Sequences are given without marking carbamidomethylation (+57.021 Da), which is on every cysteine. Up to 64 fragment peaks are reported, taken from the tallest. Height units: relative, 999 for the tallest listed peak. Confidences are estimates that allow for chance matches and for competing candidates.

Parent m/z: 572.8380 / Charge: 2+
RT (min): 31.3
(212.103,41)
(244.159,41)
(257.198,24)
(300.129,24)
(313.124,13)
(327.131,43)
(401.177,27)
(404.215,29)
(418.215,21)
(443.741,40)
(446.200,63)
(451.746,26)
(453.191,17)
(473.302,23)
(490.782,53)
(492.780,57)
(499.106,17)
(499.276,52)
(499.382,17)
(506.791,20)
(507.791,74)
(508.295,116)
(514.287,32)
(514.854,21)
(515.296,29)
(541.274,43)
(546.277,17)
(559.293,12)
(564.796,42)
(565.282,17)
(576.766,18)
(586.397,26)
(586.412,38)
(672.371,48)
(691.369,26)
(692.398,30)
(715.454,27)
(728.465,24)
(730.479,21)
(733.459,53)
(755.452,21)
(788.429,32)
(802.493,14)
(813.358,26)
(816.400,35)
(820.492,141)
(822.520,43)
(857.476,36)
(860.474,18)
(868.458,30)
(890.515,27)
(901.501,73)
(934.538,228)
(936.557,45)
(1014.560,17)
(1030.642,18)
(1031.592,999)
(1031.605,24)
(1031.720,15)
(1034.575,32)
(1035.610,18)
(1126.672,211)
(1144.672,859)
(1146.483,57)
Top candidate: IPNSFITKPK 99%
Monoisotopic mass: 1143.6652 Da
Backbone bonds with an ion: 7 of 9
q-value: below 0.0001
Neutral mass: 1143.661 Da
Fragment ions:
212.103 → internal-PN
446.200 → internal-PNSF
473.302 → y4
490.782 → b9-H2O^2
507.791 → y9-NH3^2
541.274 → b5-H2O
559.293 → b5
586.397 → y5
672.371 → b6
715.454 → y6-H2O
733.459 → y6
802.493 → y7-H2O
820.492 → y7
901.501 → b8
934.538 → y8
1014.560 → y9-NH3
1031.592 → y9
1144.672 → parent

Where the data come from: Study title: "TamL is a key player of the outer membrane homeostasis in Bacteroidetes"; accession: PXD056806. The sample was sourced from Flavobacterium johnsoniae. Protein cleavage by trypsin. Instrument for these spectra: timsTOF Pro.